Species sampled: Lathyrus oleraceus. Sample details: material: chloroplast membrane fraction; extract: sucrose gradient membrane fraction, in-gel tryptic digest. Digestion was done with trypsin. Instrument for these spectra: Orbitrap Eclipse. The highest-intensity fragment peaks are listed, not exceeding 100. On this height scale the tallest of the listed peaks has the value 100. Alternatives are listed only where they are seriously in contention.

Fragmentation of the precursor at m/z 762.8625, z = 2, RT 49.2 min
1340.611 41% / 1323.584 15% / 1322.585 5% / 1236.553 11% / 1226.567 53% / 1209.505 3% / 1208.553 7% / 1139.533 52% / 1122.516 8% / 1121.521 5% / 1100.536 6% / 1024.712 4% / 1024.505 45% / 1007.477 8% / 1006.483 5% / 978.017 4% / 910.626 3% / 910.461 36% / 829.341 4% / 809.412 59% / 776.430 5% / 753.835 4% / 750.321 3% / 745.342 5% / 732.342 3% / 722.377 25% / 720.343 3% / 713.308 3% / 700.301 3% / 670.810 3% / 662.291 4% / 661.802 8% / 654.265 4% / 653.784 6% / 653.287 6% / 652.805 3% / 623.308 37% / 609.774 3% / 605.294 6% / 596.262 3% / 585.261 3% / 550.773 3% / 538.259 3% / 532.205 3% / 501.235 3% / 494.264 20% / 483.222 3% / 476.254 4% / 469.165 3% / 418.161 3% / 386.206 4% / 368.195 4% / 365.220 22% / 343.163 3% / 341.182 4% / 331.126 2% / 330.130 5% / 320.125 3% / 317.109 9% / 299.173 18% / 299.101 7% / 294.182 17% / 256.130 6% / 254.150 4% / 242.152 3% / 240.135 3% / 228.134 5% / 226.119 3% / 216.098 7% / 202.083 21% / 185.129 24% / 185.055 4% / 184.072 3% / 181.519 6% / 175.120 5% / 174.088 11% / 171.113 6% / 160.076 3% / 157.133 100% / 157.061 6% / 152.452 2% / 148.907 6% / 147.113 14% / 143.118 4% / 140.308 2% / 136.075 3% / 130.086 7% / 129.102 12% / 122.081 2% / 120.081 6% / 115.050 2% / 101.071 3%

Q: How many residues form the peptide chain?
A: 14 residues long.

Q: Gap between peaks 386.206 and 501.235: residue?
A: The distance between the peaks is 115.029, which fits the residue mass of aspartate (D), 115.027.

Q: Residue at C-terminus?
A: That is lysine (K).

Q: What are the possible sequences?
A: AINSDNTSVEEAFK
Estimated confidence: 0.99
Other possibilities: none in contention

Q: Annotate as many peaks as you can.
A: 120.081 [Imm-F], 129.102 [y(1)-H2O], 130.086 [y(1)-NH3], 147.113 [y(1)], 157.133 [a(2)], 174.088 [internal NS-CO], 184.072 [internal NS-H2O], 185.129 [b(2)], 202.083 [internal NS], 216.098 [internal NT], 228.134 [internal IN], 294.182 [y(2)], 299.101 [internal NSD-H2O], 299.173 [b(3)], 317.109 [internal NSD], 330.130 [internal EEA], 331.126 [internal DNT], 365.220 [y(3)], 368.195 [b(4)-H2O], 386.206 [b(4)], 418.161 [internal SDNT], 476.254 [y(4)-H2O], 483.222 [b(5)-H2O], 494.264 [y(4)], 501.235 [b(5)], 605.294 [y(5)-H2O], 623.308 [y(5)], 661.802 [y(12)-H2O^2], 662.291 [y(12)-NH3^2], 670.810 [y(12)^2], 722.377 [y(6)], 809.412 [y(7)], 910.461 [y(8)], 1006.483 [y(9)-H2O], 1007.477 [y(9)-NH3], 1024.505 [y(9)], 1121.521 [y(10)-H2O], 1122.516 [y(10)-NH3], 1139.533 [y(10)], 1208.553 [y(11)-H2O], 1226.567 [y(11)], 1322.585 [y(12)-H2O], 1323.584 [y(12)-NH3], 1340.611 [y(12)]